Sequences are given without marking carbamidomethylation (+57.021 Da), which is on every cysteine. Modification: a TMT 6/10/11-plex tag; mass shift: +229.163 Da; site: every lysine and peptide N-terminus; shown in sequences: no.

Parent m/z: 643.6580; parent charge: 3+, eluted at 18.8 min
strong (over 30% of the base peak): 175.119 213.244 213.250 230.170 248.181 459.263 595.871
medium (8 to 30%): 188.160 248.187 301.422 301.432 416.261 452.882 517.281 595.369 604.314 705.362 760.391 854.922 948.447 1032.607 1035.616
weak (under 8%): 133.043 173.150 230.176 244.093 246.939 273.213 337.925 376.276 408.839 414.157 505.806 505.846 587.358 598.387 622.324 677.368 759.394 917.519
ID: GTESTQDACAKM[Oxidation]R
Confidence: high
Alternatives: n/a
Modifications: oxidation on M12
Mass error: +1.3 ppm
Matched intensity: 34%
Cleavages seen: 5 of 12
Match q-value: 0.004
What each peak is: 133.043 is imm C(cam); 175.119 is y(1); 230.170 is cleaved tag; 517.281 is b(3); 604.314 is b(4); 622.324 is prec-CH4SO 3+; 677.368 is a(5); 705.362 is b(5); 917.519 is y(6)-CH4SO; 948.447 is b(7)

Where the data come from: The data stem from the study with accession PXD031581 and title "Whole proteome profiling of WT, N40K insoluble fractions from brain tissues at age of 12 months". The biological material was derived from Mus musculus. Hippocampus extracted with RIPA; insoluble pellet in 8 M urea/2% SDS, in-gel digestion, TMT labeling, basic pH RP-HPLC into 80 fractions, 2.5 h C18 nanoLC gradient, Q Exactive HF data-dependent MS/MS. Recorded for this sample: run type: fraction series; material: hippocampus; time: 12 months of age; extract: RIPA-insoluble fraction (8 M urea, 2% SDS); tmt mix: wild type and N40K transgenic; fraction: 34. The peptides come from proteins digested with trypsin. MS2 spectra: HCD, acquired on Q Exactive HF.